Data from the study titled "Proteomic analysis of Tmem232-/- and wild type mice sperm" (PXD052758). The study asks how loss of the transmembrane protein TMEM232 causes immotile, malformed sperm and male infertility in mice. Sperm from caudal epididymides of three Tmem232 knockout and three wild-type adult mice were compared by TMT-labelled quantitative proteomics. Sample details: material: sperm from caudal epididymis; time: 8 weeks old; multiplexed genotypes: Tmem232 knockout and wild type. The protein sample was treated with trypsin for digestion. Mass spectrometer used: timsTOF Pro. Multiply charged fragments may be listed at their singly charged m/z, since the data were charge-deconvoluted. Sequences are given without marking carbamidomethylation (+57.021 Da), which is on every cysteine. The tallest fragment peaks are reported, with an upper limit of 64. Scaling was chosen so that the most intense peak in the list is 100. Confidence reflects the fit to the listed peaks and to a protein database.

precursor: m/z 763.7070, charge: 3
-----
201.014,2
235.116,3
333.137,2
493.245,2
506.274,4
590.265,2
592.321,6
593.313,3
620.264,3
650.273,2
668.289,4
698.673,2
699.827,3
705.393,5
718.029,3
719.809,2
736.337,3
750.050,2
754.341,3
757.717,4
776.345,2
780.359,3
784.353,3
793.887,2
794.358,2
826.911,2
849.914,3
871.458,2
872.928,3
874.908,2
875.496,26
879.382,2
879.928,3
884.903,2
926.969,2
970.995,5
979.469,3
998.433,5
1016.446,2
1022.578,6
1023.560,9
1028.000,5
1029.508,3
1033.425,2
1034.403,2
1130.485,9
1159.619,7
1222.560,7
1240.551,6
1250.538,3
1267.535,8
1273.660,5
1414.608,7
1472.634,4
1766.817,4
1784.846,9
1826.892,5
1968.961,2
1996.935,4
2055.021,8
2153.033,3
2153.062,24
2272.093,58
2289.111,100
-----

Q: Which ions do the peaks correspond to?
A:
235.116  b2
705.393  y6
736.337  b13++
754.341  b7
757.717  precursor-H2O+++
784.353  b14-NH3++
875.496  y8
998.433  b9-H2O
1016.446  b9
1022.578  y9
1028.000  y18++
1130.485  b10
1159.619  y10
1250.538  b11-NH3
1267.535  b11
1273.660  y11
1414.608  b12
1766.817  b16-H2O
1784.846  b16
1826.892  y16
2055.021  y18
2289.111  precursor

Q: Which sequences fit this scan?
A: HPDLSGFFDNHFGLISPNFK
ID confidence: 0.99

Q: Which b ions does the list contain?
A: b2, b7, b9, b10, b11, b12, b13 and b16.

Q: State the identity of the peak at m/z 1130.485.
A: The peak at m/z 1130.485 comes from b10, that is, the first 10 residues (HPDLSGFFDN), charge 1+.